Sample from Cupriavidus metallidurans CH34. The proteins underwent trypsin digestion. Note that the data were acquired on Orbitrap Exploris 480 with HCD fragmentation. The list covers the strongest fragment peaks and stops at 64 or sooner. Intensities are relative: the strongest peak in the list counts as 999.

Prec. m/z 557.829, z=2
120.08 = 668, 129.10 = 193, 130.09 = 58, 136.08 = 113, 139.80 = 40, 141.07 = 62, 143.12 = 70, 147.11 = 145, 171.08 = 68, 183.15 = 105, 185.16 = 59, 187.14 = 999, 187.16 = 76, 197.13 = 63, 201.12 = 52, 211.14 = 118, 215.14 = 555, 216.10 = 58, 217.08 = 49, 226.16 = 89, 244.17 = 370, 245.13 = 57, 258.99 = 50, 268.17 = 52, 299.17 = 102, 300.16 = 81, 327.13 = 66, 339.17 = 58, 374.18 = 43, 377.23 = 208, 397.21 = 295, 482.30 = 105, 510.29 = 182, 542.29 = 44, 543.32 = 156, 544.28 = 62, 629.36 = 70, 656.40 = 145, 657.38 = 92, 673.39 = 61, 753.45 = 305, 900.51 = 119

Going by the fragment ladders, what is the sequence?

The uncharged mass of the precursor at m/z 557.829 (2+) is 1113.643 Da.

The y-ion series, read from the C-terminus, with a start of 19.018 (water plus a proton):
y1 147.11: +128.09 = K
y2 244.17: +97.06 = P
y? 543.32: +299.15 = a gap that may be L/I + W (this step gives no order)
y? 656.40: +113.08 = L/I
y? 753.45: +97.05 = P
y? 900.51: +147.06 = F
Final y -> MH+: 214.14 = a gap that may be L/I + T (this step gives no order)

b fragments, read from the N-terminus, starting with one proton (1.007):
b2 215.14: +214.13 = a gap that may be L/I + T (this step gives no order)
b? 629.36: +414.22 = a gap (residues unknown)

Given the precursor mass, the b ion at 629.36 and the y ion at 543.32 break bonds that are 57.02 apart: G
Given the precursor mass, the b ion at 629.36 and the y ion at 244.17 break bonds that are 242.13 apart: a gap that may be E + L/I, or K + N (this step gives no order)

The steps fix {214.13}FPLG{242.13}PK, where a mass stands for residues that they leave open. Leu and Ile weigh the same, so both are written L.

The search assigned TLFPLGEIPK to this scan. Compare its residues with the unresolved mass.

- TL: calculated 214.132, observed 214.13
- EI: calculated 242.127, observed 242.13
The whole peptide comes to 1113.643 Da, against 1113.643 measured.

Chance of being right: 0.99
Identified fragments: y1 at 147.11 | y2 at 244.17 | y5 at 543.32 | y6 at 656.40 | y7 at 753.45 | y7^2+ at 377.23 | y8 at 900.51 | b2 at 215.14 | b6 at 629.36 | y1-18 at 129.10 | y1-17 at 130.09 | y2-18 at 226.16 | b2-18 at 197.13 | a2 at 187.14 | int(PL-28) at 183.15 | int(PL) at 211.14 | int(PLG) at 268.17 | int(LGE) at 300.16 | int(PLGE) at 397.21 | int(PLGEI) at 510.29 | Imm-F at 120.08